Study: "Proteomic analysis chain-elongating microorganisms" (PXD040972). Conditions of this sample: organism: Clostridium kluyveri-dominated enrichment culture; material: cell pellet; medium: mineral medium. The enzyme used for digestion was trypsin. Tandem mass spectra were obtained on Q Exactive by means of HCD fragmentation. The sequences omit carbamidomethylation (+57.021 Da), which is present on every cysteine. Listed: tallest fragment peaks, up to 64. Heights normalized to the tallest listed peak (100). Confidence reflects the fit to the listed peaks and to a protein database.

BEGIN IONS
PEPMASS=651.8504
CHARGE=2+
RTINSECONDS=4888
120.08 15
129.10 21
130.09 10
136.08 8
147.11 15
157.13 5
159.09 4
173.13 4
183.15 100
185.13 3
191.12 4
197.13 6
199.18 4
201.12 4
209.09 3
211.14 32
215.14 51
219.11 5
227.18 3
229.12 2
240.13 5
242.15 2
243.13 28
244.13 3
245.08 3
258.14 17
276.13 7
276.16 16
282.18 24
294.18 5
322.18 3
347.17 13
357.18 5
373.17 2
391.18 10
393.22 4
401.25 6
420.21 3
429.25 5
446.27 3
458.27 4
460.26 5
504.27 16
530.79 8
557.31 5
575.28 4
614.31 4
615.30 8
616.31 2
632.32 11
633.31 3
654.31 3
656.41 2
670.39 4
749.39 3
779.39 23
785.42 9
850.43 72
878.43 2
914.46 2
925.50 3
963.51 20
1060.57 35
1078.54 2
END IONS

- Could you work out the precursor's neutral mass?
  The m/z less the proton mass (1.00728), all multiplied by 2, is 1301.686 Da.

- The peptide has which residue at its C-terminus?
  Lysine, K.

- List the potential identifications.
  IEPIAFQLDEK (near certain)

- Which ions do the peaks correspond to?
  - y1, 147.11
- y2, 276.16
- y3, 391.18
- y4, 504.27
- y5, 632.32
- y6, 779.39
- y7, 850.43
- y8, 963.51
- y9, 1060.57
- y9^2+, 530.79
- b2, 243.13
- y1-18, 129.10
- y1-17, 130.09
- y2-18, 258.14
- y3-18, 373.17
- y5-18, 614.31
- y5-17, 615.30
- b3-18, 322.18
- a2, 215.14
- internal-IA-28, 157.13
- internal-PI-28, 183.15
- internal-IA, 185.13
- internal-AF-28, 191.12
- internal-LD-28, 201.12
- internal-PI, 211.14
- internal-AF, 219.11
- internal-LD, 229.12
- internal-QL, 242.15
- internal-DE, 245.08
- internal-FQ, 276.13
- internal-PIA, 282.18
- internal-AFQ, 347.17
- internal-QLD, 357.18
- internal-PIAF, 429.25
- internal-IAFQ, 460.26
- internal-PIAFQL, 670.39
- imm F, 120.08

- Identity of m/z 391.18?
  m/z 391.18 is labelled y3, which refers to the last 3 residues (DEK), charge 1+.

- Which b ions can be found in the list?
  b2.